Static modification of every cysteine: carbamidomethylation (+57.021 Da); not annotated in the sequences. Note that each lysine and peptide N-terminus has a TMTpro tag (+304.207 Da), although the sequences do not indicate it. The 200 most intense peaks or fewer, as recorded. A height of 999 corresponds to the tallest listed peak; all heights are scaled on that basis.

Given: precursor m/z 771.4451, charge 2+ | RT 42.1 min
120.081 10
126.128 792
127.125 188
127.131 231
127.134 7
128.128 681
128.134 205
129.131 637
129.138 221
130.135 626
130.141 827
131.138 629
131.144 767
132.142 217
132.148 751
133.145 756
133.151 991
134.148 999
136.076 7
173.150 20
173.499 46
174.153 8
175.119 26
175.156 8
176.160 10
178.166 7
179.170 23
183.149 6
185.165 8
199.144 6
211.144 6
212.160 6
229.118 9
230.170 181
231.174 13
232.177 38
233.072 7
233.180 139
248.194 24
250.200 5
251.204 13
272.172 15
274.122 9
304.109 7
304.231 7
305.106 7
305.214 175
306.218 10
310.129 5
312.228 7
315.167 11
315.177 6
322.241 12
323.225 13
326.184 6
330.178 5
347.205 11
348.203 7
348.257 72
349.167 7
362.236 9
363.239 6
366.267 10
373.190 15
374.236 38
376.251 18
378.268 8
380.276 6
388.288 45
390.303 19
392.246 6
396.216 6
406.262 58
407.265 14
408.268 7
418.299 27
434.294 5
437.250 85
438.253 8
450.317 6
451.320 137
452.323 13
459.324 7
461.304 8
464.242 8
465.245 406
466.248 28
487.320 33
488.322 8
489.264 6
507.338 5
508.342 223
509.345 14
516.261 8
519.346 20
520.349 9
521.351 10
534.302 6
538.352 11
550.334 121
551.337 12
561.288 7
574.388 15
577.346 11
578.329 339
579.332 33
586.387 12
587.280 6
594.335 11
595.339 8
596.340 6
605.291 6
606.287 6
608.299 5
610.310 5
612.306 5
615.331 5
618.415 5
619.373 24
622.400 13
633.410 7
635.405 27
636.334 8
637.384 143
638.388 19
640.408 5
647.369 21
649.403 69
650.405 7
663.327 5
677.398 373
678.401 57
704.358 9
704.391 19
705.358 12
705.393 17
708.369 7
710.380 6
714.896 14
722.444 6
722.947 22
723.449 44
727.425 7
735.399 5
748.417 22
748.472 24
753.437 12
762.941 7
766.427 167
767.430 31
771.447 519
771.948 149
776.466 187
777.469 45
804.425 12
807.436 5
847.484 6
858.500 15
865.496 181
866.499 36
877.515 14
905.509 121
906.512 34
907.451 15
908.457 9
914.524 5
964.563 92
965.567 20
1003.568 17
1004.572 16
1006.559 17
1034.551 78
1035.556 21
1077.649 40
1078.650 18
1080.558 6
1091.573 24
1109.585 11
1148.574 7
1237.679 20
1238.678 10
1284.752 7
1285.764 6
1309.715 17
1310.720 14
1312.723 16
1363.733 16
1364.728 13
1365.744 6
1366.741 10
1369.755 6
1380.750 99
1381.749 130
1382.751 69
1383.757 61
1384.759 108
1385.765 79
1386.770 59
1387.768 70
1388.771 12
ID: CIVVEEGK
Certainty: confident
Lower-ranked matches: -
PTMs: only the fixed ones
Calculated monoisotopic mass: 1540.8780 Da
Precursor mass error: -1.5 ppm
Explained intensity: 84%
Explained peaks: 134.148 reporter ion | 133.151 reporter ion | 130.141 reporter ion | 126.128 reporter ion | 131.144 reporter ion | 133.145 reporter ion | 132.148 reporter ion | 128.128 reporter ion | 129.131 reporter ion | 131.138 reporter ion | 130.135 reporter ion | 771.447 precursor++ | 465.245 b1+ | 677.398 b3+ | 578.329 b2+ | 127.131 reporter ion | 508.342 y2+ | 129.138 reporter ion | 132.142 reporter ion | 128.134 reporter ion | 127.125 reporter ion | 776.466 b4+ | 865.496 y5+ | 305.214 tag ion | 766.427 y4+ | 771.948 precursor++ iso1 | 637.384 y3+ | 451.320 y1+ | 550.334 a2+ | 905.509 b5+ | 964.563 y6+ | 437.250 a1+ | 1034.551 b6+ | 649.403 a3+ | 678.401 b3+ iso1 | 777.469 b4+ iso1 | 1077.649 y7+ | 866.499 y5+ iso1 | 906.512 b5+ iso1 | 579.332 b2+ iso1 | 767.430 y4+ iso1 | 466.248 b1+ iso1 | 748.472 a4+ | 1091.573 b7+ | 619.373 y3-H2O+ | 748.417 y4-H2O+ | 1035.556 b6+ iso1 | 965.567 y6+ iso1 | 638.388 y3+ iso1 | 1078.650 y7+ iso1 | 1006.559 a6+ | 877.515 a5+ | 509.345 y2+ iso1 | 452.323 y1+ iso1 | 551.337 a2+ iso1 | 306.218 tag ion iso1 | 229.118 int VE | 438.253 a1+ iso1 | 127.134 reporter ion | 762.941 precursor-NH3++ | 312.228 int IVV | 650.405 a3+ iso1 | 847.484 y5-H2O+ | 199.144 int VV | 434.294 y1-NH3+

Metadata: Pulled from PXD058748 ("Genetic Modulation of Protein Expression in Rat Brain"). The sample analysed here came from Rattus norvegicus. Conditions of this sample: material: whole brain. enzyme=trypsin. For these measurements the instrument was Orbitrap Fusion and fragmentation was done by HCD.